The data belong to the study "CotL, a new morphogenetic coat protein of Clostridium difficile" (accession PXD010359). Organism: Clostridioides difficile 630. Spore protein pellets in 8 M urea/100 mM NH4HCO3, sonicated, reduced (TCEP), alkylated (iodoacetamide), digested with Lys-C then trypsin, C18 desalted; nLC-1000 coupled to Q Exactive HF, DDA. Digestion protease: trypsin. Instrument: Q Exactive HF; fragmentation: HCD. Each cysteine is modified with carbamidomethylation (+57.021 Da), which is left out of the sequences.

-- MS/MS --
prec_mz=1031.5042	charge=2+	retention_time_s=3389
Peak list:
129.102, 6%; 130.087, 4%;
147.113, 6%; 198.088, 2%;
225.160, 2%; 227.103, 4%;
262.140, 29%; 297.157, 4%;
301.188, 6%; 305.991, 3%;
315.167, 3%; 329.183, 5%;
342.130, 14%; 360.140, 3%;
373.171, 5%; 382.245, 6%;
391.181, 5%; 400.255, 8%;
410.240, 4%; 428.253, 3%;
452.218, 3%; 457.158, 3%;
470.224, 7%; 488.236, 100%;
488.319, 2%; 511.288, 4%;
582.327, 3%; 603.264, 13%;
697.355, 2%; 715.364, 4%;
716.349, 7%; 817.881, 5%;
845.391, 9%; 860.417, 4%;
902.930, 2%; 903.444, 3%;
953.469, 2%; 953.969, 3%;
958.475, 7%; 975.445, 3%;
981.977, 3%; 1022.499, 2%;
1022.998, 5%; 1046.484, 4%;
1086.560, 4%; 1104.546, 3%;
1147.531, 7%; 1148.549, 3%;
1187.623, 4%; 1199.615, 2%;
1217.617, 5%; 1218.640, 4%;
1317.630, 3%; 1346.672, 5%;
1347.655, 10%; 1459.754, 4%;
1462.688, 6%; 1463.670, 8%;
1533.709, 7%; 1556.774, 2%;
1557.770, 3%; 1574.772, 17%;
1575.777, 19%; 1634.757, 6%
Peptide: VGTGLTADCTKLEIDPEDK (very high)
Mods: only the fixed ones; Chemical formula: C86H144N22O34S; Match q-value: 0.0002; Protein: Alpha-subunit of electron transfer flavoprotein (etfA1, Q188I8); Position in protein: 121-139; Protein's organism: Clostridioides difficile; Order not fixed by the main ion series: none
Ions assigned: y4 = 488.236, y2 = 262.140, b15 13C = 1575.777, b15 = 1574.772, int(DPE) = 342.130, y5 = 603.264, y11 = 1347.655, y7 = 845.391, a5 = 400.255, y8 = 958.475, y13 = 1533.709, y4-H2O = 470.224, y6 = 716.349, y14 = 1634.757, y12 = 1462.688, a2 = 129.102, y1 = 147.113, precursor-NH3++ = 1022.998, int(GTGL) = 329.183, y3 = 391.181, b13 = 1346.672, b12 = 1217.617, y14++ = 817.881, y3-H2O = 373.171, y9 = 1086.560, y1-NH3 = 130.087, int(PE) = 227.103, b14 = 1459.754, b4-H2O = 297.157, b8 = 715.364, b6-H2O = 511.288, y10 = 1187.623, b5-H2O = 410.240, y17++ 13C = 953.969, b7-H2O = 582.327, b11 = 1104.546, b15-NH3 = 1557.770, b5 = 428.253, int(DPED) = 457.158, b4 = 315.167, y18++ = 981.977, b15-H2O = 1556.774, b12-H2O = 1199.615, precursor-H2O++ = 1022.499, y16++ = 902.930, b8-H2O = 697.355, y17++ = 953.469